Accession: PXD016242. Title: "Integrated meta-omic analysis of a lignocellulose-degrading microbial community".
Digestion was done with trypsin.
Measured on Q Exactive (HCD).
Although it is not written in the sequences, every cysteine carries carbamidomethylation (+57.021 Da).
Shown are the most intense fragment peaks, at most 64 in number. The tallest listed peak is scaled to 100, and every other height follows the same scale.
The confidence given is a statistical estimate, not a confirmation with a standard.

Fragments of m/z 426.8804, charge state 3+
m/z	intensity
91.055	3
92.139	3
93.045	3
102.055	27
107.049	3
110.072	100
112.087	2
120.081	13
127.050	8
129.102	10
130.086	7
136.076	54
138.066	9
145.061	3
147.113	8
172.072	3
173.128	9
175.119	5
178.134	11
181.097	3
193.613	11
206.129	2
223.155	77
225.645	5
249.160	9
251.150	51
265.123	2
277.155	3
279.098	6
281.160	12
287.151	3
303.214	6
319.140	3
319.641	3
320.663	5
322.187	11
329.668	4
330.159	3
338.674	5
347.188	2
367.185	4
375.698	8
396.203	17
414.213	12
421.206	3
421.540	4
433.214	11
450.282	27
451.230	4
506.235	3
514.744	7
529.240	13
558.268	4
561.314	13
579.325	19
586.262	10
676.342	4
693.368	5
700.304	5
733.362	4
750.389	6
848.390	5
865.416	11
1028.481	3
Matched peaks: 110.07 is H immonium, 223.16 is a2, 136.08 is Y immonium, 251.15 is b2, 102.06 is E immonium, 450.28 is y3, 579.33 is y4, 396.20 is b3-H2O, 120.08 is F immonium, 529.24 is b4, 561.31 is y4-H2O, 281.16 is y4-H2O++, 414.21 is b3, 865.42 is y7, 433.21 is y7++, 586.26 is b5, 129.10 is y1-H2O, 249.16 is int. IY-CO, 375.70 is y6++, 147.11 is y1, 130.09 is y1-NH3, 514.74 is y8++, 303.21 is y2, 750.39 is y6, 279.10 is int. YN(+0.98), 700.30 is b6, 225.65 is y3++, 848.39 is y7-NH3, 338.67 is y5-NH3++, 693.37 is y5, 421.54 is p-NH3+++ isotope, 558.27 is a5, 733.36 is y6-NH3, 367.19 is y6-NH3++, 676.34 is y5-NH3, 421.21 is p-NH3+++, 506.24 is y8-NH3++, 172.07 is int. GN, 277.16 is int. IY, 1028.48 is y8, 265.12 is b4++, 347.19 is y5++, 112.09 is R-NH3 immonium
Plausible peptides:
1. HIYN(+0.98)GNEFRK - 99%
PTMs: deamidation on N4; Calculated monoisotopic mass: 1277.6153 Da; Intensity explained: 85%; Bond coverage: 8 of 9; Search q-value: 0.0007; Taxon: Thermoclostridium stercorarium